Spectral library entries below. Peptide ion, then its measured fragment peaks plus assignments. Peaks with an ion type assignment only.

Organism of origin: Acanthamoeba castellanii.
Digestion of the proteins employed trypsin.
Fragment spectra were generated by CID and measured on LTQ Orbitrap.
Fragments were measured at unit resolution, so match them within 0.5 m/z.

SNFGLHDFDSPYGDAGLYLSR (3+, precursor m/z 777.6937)
-----
* 375.49 21 (y_3)
* 520.35 21 (y_4-H2O)
* 538.34 88 (y_4)
* 606.50 100 (y_11^2)
* 650.17 51 (y_12^2)
* 651.47 22 (y_5)
* 708.54 62 (y_6)
* 709.57 37 (y_6 13C)
* 719.57 23 (b_13^2)
* 812.52 94 (b_15^2)
* 894.58 29 (y_8)
* 897.86 46 (b_17^2)
* 951.57 38 (y_9)
* 992.14 25 (y_18^2)
* 1114.65 26 (y_10)
* 1120.59 59 (b_10)
-----
ID confidence: near certain, 99%

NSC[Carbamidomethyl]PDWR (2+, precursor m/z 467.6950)
-----
* 202.09 27 (b_2)
* 361.22 45 (y_2)
* 362.13 56 (b_3)
* 367.31 66 (y_5^2)
* 458.48 77 (p-H2O^2)
* 573.36 100 (y_4)
* 733.29 35 (y_5)
-----
ID confidence: very likely, 90%

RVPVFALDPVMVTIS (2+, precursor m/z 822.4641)
-----
* 452.41 4 (b_4)
* 599.49 2 (b_5)
* 663.32 15 (b_12^2)
* 704.76 50 (b_13-H2O^2)
* 713.73 39 (b_13^2)
* 746.59 6 (y_7)
* 761.26 100 (b_14-H2O^2)
* 770.33 34 (b_14^2)
* 783.68 4 (b_7)
* 784.72 2 (b_7 13C)
* 898.55 10 (b_8)
* 899.55 8 (b_8 13C)
* 1094.79 5 (b_10)
* 1225.74 9 (b_11)
* 1226.91 5 (b_11 13C)
* 1324.87 6 (b_12)
* 1408.92 5 (b_13-NH3)
-----
ID confidence: near certain, 99%